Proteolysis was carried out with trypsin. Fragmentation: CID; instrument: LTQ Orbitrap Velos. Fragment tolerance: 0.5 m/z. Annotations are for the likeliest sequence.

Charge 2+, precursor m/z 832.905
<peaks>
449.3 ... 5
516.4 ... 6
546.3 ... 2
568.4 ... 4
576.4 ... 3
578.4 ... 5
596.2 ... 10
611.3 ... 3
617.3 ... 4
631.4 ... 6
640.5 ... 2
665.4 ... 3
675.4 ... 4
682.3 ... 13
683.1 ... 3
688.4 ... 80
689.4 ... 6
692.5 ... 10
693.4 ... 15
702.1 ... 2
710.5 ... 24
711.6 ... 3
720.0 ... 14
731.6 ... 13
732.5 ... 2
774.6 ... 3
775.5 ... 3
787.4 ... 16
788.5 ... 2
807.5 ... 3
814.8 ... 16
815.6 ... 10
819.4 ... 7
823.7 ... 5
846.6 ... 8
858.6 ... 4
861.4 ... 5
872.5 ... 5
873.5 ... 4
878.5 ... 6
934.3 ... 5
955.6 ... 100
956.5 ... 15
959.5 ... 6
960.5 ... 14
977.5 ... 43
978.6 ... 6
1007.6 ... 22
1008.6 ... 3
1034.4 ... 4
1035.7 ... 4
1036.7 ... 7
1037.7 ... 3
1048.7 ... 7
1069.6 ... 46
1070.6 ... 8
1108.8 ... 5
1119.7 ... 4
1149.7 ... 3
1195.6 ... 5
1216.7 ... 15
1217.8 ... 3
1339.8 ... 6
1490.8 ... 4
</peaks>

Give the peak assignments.
y9 (955.6), y6 (688.4), y10 (1069.6), b9 (977.5), b6 (710.5), y7 (787.4), y9 M+1 (956.5), y11 (1216.7), b6-NH3 (693.4), b9-NH3 (960.5), a6 (682.3), b6-H2O (692.5), b5 (596.2), y10 M+1 (1070.6), y4 (516.4), y6 M+1 (689.4), y5 (631.4), b8 (878.5), b9-H2O (959.5), b9 M+1 (978.6), b8-NH3 (861.4), b5-H2O (578.4), b4 (449.3), a5 (568.4), y8 (858.6), b14 (1490.8), b11 (1149.7), b6 M+1 (711.6), b7 (807.5), y11 M+1 (1217.8), y7 M+1 (788.5)

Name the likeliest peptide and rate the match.
#1 SDVFFNPAVGDQNVR (99%)

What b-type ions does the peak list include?
b4, b5, b6, b7, b8, b9, b11 and b14.